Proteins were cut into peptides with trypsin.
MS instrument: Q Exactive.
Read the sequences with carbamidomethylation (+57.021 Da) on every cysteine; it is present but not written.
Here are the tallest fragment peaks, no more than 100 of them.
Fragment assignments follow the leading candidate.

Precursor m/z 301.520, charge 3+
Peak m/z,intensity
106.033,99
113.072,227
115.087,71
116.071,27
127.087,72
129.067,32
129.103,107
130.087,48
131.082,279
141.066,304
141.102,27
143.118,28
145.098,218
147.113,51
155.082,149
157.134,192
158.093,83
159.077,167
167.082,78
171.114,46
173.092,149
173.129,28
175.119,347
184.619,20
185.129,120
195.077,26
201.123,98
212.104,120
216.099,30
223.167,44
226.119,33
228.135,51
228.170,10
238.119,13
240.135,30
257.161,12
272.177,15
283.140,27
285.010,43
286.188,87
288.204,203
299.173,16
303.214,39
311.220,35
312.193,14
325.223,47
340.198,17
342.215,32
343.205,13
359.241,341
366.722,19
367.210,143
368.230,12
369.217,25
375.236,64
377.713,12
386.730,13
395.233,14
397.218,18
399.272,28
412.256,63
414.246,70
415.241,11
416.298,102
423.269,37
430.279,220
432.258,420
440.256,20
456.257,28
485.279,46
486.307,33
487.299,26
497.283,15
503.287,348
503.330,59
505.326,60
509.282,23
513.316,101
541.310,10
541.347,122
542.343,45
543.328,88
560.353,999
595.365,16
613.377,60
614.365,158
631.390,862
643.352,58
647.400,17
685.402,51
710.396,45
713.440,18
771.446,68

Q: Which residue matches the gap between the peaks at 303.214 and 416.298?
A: Between the peaks lies a gap of 113.084, matching leucine or isoleucine (L/I), for which the residue mass is 113.084.

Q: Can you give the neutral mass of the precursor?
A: It comes to 901.538 Da, via (m/z − 1.00728) × 3.

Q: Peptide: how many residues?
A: 9 amino acid residues.

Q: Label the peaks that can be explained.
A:
147.113 → y1 +K
303.214 → y2 +R
416.298 → y3 +L
503.330 → y4 +S
560.353 → y5 +G
631.390 → y6 +A
366.722 → y7^2 +T
395.233 → y8^2 +G
171.114 → b2 +IG
129.103 → y1-H2O
130.087 → y1-NH3
286.188 → y2-NH3
399.272 → y3-NH3
486.307 → y4-NH3
542.343 → y5-H2O
543.328 → y5-NH3
613.377 → y6-H2O
614.365 → y6-NH3
771.446 → y8-H2O
143.118 → a2
216.099 → int AGS
414.246 → int GSLR

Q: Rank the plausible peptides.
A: IGTAGSLRK - 0.99

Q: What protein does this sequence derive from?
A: Uridine phosphorylase (deoD, A0A0B7GV64, Treponema phagedenis), residues 88 to 96.

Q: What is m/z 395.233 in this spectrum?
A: m/z 395.233 corresponds to y8^2, i.e. the last 8 residues (GTAGSLRK), charge 2+.

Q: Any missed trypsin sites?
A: Missed sites: 1, after R8.

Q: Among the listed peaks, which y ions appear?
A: y1, y2, y3, y4, y5, y6, y7 and y8.